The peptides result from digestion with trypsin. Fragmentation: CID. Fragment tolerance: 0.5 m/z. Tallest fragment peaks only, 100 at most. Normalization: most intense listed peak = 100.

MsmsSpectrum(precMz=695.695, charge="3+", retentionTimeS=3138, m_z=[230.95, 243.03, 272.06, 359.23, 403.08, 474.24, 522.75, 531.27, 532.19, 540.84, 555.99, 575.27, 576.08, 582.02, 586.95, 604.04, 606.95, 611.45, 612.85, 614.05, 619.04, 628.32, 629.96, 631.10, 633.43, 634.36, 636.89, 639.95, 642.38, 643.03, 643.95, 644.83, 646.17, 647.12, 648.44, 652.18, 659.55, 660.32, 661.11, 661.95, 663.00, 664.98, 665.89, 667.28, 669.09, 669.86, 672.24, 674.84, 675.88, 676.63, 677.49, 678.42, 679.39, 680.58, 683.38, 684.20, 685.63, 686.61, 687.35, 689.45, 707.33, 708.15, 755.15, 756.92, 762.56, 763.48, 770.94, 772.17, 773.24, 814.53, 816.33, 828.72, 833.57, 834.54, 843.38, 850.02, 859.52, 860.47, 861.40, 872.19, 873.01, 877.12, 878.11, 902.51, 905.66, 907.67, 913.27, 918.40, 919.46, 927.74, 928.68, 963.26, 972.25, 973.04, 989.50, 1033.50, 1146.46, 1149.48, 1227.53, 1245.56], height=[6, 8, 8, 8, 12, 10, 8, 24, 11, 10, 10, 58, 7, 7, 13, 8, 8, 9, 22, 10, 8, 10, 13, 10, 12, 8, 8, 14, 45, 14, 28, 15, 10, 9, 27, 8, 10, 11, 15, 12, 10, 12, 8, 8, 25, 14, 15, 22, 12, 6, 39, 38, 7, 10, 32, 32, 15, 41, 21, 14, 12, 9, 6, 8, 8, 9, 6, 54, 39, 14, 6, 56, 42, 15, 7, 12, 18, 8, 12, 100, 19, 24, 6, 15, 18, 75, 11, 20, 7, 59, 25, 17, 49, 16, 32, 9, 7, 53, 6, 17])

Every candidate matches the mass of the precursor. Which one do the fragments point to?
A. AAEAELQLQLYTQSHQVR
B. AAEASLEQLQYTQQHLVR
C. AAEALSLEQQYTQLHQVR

Option B.

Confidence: confident
Peak annotations: 272.06 (b_3), 522.75 (y_8²⁺), 586.95 (y_9²⁺), 672.24 (b_7 or y_17³⁺), 707.33 (y_11²⁺), 762.56 (y_6-H2O), 772.17 (y_12²⁺), 828.72 (y_13²⁺), 850.02 (b_15²⁺), 872.19 (y_14²⁺), 907.67 (y_15²⁺), 913.27 (b_9), 972.25 (y_16²⁺)